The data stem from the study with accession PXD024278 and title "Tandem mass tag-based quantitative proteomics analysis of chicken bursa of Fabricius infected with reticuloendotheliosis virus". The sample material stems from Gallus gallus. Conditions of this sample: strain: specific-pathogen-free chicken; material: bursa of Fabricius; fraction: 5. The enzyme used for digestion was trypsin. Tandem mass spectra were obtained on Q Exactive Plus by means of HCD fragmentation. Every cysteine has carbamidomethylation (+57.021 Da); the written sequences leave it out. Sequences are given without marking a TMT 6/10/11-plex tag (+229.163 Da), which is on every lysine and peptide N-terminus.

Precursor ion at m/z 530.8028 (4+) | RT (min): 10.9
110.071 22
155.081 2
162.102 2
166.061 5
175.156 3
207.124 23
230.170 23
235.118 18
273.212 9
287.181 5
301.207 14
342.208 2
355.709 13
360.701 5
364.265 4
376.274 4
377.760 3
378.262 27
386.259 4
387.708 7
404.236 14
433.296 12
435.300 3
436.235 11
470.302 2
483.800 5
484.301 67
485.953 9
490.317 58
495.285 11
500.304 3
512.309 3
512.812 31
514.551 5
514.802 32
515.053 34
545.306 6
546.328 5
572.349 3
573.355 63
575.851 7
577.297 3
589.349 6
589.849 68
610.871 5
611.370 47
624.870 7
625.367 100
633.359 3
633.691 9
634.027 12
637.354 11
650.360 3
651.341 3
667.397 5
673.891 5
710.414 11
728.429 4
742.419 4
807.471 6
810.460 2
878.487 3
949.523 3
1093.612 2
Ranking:
  APKPDGPGAPHM(ox)GGK | almost certain, 99%
Modified residues: oxidation on M12
Formula: C85[13C]12H157N22[15N]3O25S
Error: +0.2 ppm
Matched intensity: 79%
Backbone bonds with an ion: 11 of 14
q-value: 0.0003
Protein match: RNA-binding protein FUS (Q6J4Y8)
Measured neutral mass: 2119.182 Da
Annotation: 625.367 -> b9^2; 589.849 -> b8^2; 484.301 -> b5^2; 573.355 -> y4-64; 490.317 -> y3; 515.053 -> precursor-64^4+i; 514.802 -> precursor-64^4; 512.812 -> b6^2; 378.262 -> b3^2; 207.124 -> int(PH-28); 230.170 -> cleaved tag; 110.071 -> Imm-H; 235.118 -> int(PH); 301.207 -> b1; 404.236 -> y6-64^2; 355.709 -> y5-64^2; 433.296 -> y2; 436.235 -> y6^2; 637.354 -> y4; 495.285 -> b11^3; 710.414 -> y5-64; 273.212 -> a1; 387.708 -> y5^2; 545.306 -> y10-64^2; 673.891 -> b10^2; 667.397 -> int(PKPD); 376.274 -> y1; 742.419 -> b11^2; 577.297 -> y10^2; 155.081 -> int(GP)